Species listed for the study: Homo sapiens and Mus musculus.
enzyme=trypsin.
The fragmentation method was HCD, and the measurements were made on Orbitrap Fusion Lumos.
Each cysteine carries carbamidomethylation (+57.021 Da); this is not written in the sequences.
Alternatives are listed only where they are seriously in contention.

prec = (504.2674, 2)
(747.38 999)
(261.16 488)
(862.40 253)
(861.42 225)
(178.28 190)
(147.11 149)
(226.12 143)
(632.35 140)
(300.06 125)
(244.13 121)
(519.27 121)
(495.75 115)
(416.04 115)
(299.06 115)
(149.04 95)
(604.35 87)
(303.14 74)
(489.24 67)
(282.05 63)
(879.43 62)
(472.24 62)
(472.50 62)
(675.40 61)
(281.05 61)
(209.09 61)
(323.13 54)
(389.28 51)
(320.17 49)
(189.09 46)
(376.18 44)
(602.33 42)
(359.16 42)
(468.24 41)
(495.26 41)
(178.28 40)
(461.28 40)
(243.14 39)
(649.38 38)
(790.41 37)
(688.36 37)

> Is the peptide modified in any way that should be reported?
No.

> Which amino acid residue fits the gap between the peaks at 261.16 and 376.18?
The step is 115.02; aspartate (D) has residue mass 115.03 and matches it.

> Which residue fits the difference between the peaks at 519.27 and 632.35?
Gap 113.08: leucine or isoleucine (L/I), residue mass 113.08.

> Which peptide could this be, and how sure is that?
YRAQLDNK
Confidence: 0.99

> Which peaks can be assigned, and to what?
747.38  b6
261.16  y2
861.42  b7
147.11  y1
632.35  b5
244.13  y2-NH3
519.27  b4
495.75  p-NH3 2+
604.35  a5
303.14  b2-NH3
472.24  y4-NH3
320.17  b2
376.18  y3
359.16  y3-NH3
495.26  p-H2O 2+
243.14  y2-H2O
688.36  y6

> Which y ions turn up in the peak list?
y1, y2, y3 and y6.